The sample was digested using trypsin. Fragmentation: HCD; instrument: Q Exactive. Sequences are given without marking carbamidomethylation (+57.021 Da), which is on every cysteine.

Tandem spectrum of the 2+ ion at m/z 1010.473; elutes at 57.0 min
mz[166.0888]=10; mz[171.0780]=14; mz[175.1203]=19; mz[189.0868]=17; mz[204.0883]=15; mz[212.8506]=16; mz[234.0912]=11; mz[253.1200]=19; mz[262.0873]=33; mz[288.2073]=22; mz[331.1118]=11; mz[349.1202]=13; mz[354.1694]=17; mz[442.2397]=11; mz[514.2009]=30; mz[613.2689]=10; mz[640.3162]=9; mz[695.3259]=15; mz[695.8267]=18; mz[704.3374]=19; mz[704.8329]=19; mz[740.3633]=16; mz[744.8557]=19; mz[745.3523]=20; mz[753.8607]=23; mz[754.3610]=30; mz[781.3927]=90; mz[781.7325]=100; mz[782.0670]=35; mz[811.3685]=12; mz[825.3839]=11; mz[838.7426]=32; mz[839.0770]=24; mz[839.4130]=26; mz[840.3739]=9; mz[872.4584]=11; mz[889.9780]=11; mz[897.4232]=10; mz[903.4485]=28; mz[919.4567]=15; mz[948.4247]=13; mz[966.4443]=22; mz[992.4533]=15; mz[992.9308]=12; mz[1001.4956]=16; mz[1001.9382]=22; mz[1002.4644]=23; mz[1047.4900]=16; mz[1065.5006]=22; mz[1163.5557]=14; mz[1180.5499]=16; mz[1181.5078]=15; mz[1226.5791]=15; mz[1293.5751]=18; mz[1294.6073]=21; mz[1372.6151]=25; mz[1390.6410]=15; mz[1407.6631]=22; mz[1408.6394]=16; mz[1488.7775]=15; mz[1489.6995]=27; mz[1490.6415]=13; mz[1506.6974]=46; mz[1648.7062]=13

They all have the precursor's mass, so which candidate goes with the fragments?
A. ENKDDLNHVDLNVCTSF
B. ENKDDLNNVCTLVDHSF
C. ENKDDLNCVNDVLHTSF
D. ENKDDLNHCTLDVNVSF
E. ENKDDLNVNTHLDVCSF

Candidate A. Tally of matched b and y ions: 12 for A, 3 for B, 4 for C, 4 for D and 3 for E.

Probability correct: 99%
Ion assignments:
y1: 166.0888
y2: 253.1200
internal-CTS-H2O: 331.1118
internal-CTS: 349.1202
y3: 354.1694
y4: 514.2009
y5: 613.2689
b12-H2O++: 695.3259
b12-NH3++: 695.8267
b12++: 704.3374
b12++ 13C: 704.8329
b13-H2O++: 744.8557
b13-NH3++: 745.3523
b13++: 753.8607
b13++ 13C: 754.3610
b7-H2O: 811.3685
b14-NH3++: 825.3839
b8-H2O: 948.4247
b8: 966.4443
parent-NH3++: 1001.9382
b9-H2O: 1047.4900
b9: 1065.5006
b10: 1180.5499
b12-NH3: 1390.6410
b12: 1407.6631
b13-NH3: 1489.6995
b13: 1506.6974
y14: 1648.7062